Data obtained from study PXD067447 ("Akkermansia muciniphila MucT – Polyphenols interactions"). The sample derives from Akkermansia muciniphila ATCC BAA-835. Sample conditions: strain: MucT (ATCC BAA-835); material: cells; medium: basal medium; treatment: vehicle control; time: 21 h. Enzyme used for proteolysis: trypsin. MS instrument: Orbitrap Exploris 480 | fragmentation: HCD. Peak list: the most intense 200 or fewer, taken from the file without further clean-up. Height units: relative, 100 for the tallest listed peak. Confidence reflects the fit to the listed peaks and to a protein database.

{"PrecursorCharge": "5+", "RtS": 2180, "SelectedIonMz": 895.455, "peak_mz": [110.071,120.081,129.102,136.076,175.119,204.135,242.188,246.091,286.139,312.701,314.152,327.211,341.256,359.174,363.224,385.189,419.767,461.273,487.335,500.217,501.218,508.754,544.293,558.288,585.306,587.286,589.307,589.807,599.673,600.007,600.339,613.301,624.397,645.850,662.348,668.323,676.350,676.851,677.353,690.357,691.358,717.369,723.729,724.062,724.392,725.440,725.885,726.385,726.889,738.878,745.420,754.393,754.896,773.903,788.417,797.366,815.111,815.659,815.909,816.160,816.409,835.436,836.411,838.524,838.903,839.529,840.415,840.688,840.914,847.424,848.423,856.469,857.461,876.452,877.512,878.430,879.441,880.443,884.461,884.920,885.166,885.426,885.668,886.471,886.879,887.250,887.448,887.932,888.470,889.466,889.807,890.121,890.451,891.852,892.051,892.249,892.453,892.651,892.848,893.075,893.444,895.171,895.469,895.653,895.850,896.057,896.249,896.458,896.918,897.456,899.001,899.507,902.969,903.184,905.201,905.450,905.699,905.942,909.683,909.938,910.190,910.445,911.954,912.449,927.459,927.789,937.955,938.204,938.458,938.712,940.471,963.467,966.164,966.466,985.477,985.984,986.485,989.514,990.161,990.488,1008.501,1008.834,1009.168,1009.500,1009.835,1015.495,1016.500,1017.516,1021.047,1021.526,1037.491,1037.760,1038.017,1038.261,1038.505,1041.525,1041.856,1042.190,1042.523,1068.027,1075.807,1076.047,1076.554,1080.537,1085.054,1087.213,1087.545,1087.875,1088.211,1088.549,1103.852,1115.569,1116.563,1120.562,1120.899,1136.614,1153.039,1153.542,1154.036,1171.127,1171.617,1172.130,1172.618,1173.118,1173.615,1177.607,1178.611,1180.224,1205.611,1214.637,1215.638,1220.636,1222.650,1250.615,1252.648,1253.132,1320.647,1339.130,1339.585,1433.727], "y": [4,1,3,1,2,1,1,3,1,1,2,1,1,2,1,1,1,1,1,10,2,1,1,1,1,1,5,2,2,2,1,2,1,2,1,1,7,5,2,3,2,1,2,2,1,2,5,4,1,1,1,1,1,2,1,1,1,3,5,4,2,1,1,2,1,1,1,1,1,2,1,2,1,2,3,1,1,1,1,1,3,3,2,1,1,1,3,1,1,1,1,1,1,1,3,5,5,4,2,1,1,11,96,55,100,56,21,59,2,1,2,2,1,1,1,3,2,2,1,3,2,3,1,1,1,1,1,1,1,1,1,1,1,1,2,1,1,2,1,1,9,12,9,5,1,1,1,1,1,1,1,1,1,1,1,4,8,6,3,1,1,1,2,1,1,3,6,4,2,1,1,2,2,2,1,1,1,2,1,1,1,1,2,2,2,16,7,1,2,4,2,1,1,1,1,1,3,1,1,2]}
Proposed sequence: LGRPVFADCGVVHVGADEFYGDKEDYRHFANAVLTHALKR (90%)
PTMs: none; Formula: C201H302N58O57S; Calculated mass: 4472.2237 Da; Bonds covered: 20 of 39; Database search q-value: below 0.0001; Source protein: Beta-hexosaminidase Amuc_2136 (Amuc_2136, B2UPR7); Protein positions: 396-435; Residues the ladder does not order: L1-R3, P4-D8, C9-G10, A16-D17, G21-D22, E24-D25, Y26-V33, A37-K39
Peak assignments:
110.071	imm. H
120.081	imm. F
136.076	imm. Y
175.119	y1
312.701	y5++
327.211	b3
359.174	CGVV internal
363.224	y6++
419.767	y7++
487.335	y4
508.754	b10++
558.288	b11++
599.673	y15+++
600.007	y15+++ 13C
600.339	y15+++ 13C2
624.397	y5
676.350	b13++
676.851	b13++ 13C
677.353	b13++ 13C2
717.369	b14-NH3++
723.729	y18+++
724.062	y18+++ 13C
724.392	y18+++ 13C2
725.440	y6
725.885	b14++
726.385	b14++ 13C
726.889	b14++ 13C2
754.393	b15++
754.896	b15++ 13C
835.436	y21+++
838.524	y7
838.903	b17-NH3++
839.529	y7 13C
847.424	b17++
856.469	b8
884.461	y22+++
891.852	precursor-H2O^5
892.051	precursor-NH3^5
892.249	precursor-NH3^5 13C
892.453	precursor-NH3^5 13C2
892.651	precursor-NH3^5 13C3
893.075	b25+++
899.001	y15++
899.507	y15++ 13C
911.954	b18++
912.449	b18++ 13C
927.459	y23+++
927.789	y23+++ 13C
985.477	b19++
985.984	b19++ 13C
986.485	b19++ 13C2
1008.501	y26+++
1008.834	y26+++ 13C
1009.168	y26+++ 13C2
1009.500	y26+++ 13C3
1016.500	b10
1021.047	y17++
1041.525	y27+++
1041.856	y27+++ 13C
1042.190	y27+++ 13C2
1042.523	y27+++ 13C3
1076.554	y18-NH3++
1087.213	y28+++
1087.545	y28+++ 13C
1087.875	y28+++ 13C2
1088.211	y28+++ 13C3
1115.569	b11
1116.563	b11 13C
1153.039	b22++
1153.542	b22++ 13C
1154.036	b22++ 13C2
1171.127	y20++
1214.637	b12
1215.638	b12 13C
1252.648	y21++
1339.130	b25++
1433.727	b39+++